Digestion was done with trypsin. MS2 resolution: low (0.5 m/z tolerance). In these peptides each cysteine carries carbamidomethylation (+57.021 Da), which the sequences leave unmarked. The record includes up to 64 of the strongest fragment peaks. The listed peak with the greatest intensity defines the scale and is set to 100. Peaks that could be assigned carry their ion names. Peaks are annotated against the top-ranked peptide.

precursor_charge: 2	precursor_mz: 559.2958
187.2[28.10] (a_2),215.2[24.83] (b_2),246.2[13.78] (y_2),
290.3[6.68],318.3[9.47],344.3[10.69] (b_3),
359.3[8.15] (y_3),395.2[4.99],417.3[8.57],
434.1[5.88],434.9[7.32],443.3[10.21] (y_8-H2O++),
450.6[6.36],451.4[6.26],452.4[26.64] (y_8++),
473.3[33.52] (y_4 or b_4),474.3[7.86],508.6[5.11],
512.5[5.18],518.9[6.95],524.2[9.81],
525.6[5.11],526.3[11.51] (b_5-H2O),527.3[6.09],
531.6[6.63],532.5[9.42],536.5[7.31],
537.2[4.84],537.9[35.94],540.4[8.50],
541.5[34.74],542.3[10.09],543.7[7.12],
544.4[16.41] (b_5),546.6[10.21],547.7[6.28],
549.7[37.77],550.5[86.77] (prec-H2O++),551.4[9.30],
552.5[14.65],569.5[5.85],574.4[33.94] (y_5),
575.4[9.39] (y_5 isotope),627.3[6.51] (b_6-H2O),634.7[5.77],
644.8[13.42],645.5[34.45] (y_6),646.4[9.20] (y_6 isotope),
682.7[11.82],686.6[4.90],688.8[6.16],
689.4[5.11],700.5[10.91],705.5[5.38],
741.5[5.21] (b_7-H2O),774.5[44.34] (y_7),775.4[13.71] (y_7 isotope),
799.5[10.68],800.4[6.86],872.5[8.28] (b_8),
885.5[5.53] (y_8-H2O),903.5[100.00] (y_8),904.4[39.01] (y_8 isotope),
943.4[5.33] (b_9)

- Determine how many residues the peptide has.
  Length: 10 residues.

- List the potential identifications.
  TLEEATNLAR - almost certain